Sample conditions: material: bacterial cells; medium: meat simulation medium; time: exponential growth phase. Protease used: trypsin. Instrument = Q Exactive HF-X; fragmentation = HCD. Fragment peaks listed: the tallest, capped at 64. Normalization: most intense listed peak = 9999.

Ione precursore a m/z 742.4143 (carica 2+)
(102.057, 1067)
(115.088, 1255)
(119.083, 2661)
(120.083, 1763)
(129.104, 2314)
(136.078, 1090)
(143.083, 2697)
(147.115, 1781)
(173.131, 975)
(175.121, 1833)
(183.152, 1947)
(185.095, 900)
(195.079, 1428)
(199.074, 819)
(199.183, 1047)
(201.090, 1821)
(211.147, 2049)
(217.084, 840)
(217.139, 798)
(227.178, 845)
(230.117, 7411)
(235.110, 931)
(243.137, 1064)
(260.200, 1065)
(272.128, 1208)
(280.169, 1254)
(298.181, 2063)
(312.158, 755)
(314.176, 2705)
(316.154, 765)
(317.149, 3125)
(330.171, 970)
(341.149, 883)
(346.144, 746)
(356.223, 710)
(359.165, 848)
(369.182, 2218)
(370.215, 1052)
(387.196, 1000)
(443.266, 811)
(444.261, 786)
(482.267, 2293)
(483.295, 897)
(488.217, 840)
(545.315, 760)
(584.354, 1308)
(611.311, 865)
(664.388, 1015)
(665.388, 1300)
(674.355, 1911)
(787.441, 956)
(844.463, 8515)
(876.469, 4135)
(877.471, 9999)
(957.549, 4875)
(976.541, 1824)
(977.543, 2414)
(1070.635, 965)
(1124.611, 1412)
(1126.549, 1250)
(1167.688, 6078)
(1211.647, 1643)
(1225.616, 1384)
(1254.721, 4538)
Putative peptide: TQSPIIGIELQER
Probability: 0.90
Alternatives: n/a
Formula: C64H110N18O22; Error: +6.6 ppm; Share of listed intensity explained: 38%; Bond coverage: 9 of 12; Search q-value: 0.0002; Residues whose order the peaks leave open: T1-Q2, L10-E12
What each peak is: 102.057 is imm E, 175.121 is y1, 230.117 is b2, 280.169 is int SPI-H2O, 298.181 is int SPI, 317.149 is b3, 356.223 is int IEL, 545.315 is y4, 584.354 is y10++, 674.355 is y5, 787.441 is y6, 844.463 is y7, 957.549 is y8, 1070.635 is y9, 1167.688 is y10, 1254.721 is y11